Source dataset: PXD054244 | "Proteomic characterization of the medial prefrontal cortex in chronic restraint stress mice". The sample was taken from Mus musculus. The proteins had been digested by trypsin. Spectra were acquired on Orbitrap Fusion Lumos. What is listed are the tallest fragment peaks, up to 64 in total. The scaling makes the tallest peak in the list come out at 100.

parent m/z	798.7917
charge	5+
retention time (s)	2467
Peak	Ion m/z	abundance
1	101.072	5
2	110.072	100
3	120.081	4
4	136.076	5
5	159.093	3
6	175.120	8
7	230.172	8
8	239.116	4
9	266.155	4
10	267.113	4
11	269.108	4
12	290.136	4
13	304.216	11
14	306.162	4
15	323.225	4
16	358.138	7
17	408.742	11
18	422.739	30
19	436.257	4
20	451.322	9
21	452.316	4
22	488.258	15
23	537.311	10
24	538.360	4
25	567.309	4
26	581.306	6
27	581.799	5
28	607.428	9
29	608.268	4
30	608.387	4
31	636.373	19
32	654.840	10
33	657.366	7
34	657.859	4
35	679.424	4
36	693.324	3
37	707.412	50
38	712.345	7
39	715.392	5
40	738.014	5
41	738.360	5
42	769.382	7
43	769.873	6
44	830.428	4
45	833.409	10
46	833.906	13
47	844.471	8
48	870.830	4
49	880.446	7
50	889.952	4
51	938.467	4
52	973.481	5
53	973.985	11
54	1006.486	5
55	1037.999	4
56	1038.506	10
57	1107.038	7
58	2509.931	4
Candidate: [TMTpro]-MTVAHMWFDNQIHEADTTEDQSGATFDK[TMTpro]R
Confidence in the match: high
Formula: C160[13C]14H263N43[15N]4O56S2
Calculated monoisotopic mass: 3988.8969 Da
Error: +6.3 ppm
Backbone bonds with an ion: 18 of 28
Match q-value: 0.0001
Protein match: Sodium/potassium-transporting ATPase subunit alpha-2 (Atp1a2, Q6PIE5)
Position in protein: 384-412
Taxon: Mus musculus
Precursor neutral mass: 3988.922 Da
Assignments: y1 = 175.120 | y2 = 607.428 | y2++ = 304.216 | y9++ = 657.366 | y13++ = 880.446 | y15++ = 973.481 | y16++ = 1037.999 | y17+++ = 738.014 | b1 = 436.257 | b2 = 537.311 | b3 = 636.373 | b4 = 707.412 | b5 = 844.471 | b5++ = 422.739 | b6++ = 488.258 | b7++ = 581.306 | b8++ = 654.840 | b9++ = 712.345 | b10++ = 769.382 | b11++ = 833.409 | b12++ = 889.952 | b16-H2O++ = 1107.038 | a3 = 608.387 | HM internal = 269.108 | DNQ internal = 358.138 | imm(Q) = 101.072 | imm(H) = 110.072 | imm(F) = 120.081 | imm(W) = 159.093 | b11++ isotope = 833.906 | y15++ isotope = 973.985